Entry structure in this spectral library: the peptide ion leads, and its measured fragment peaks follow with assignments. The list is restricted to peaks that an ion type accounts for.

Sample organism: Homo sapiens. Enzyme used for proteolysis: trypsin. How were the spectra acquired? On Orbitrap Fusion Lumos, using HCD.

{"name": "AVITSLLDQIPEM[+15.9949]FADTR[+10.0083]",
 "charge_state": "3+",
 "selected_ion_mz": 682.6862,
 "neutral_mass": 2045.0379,
 "peakList": [[120.081,400,"Imm-F"],[143.117,1865,"a2"],[171.112,1023,"b2"],[185.127,359,"y1"],[197.127,836,"internal IT-18"],[199.108,372,"internal PE-28"],[215.138,518,"internal IT"],[227.102,696,"internal PE"],[244.092,825,"internal DQ"],[284.197,662,"b3"],[286.175,3769,"y2"],[357.175,680,"internal LDQ"],[374.138,646,"internal PEM[+15.9949]"],[401.199,404,"y3"],[454.266,772,"b5-18"],[464.722,885,"y8-64^2"],[470.263,404,"internal LLDQ"],[496.723,2849,"y8^2"],[567.348,1063,"b6-18"],[585.360,1090,"b6"],[619.306,995,"y5"],[698.447,843,"b7"],[702.346,1062,"y6-64"],[707.269,742,"internal PEM[+15.9949]FAD"],[766.345,1144,"y6"],[813.479,515,"b8"],[831.395,549,"y14^2"],[895.381,583,"y7"],[928.442,5790,"y8-64"],[941.538,376,"b9"],[992.440,9999,"y8"],[1105.532,428,"y9"]]}
Certainty: 99%

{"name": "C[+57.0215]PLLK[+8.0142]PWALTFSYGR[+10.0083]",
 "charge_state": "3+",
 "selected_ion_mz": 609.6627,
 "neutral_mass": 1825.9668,
 "peakList": [[120.080,1609,"Imm-F"],[133.042,1014,"a1"],[136.075,806,"Imm-Y"],[159.091,642,"Imm-W"],[183.148,708,"internal PL-28"],[185.126,1065,"y1"],[187.143,659,"internal LT-28"],[211.143,702,"internal PL"],[215.138,712,"internal LT"],[221.127,839,"internal TF-28"],[230.095,527,"a2"],[242.148,555,"y2"],[249.123,907,"internal TF"],[250.199,521,"internal LK[+8.0142]"],[256.143,693,"internal PW-28"],[284.138,1313,"internal PW"],[355.175,958,"internal PWA"],[371.174,2937,"b3"],[405.211,1058,"y3"],[468.257,570,"internal PWAL"],[484.258,1242,"b4"],[487.771,1177,"b8^2"],[492.244,4628,"y4"],[603.660,1135,"precursor-18^3"],[620.365,604,"b5"],[621.308,558,"y5-18"],[639.312,7402,"y5"],[672.362,809,"y11^2"],[722.348,481,"y6-18"],[740.361,9999,"y6"],[785.451,484,"y13^2"],[833.978,568,"y14^2"],[853.445,3789,"y7"],[924.484,2405,"y8"],[957.512,663,"b8-17"],[974.536,1111,"b8"],[1110.557,746,"y9"],[1207.616,3527,"y10"]]}
Certainty: 99%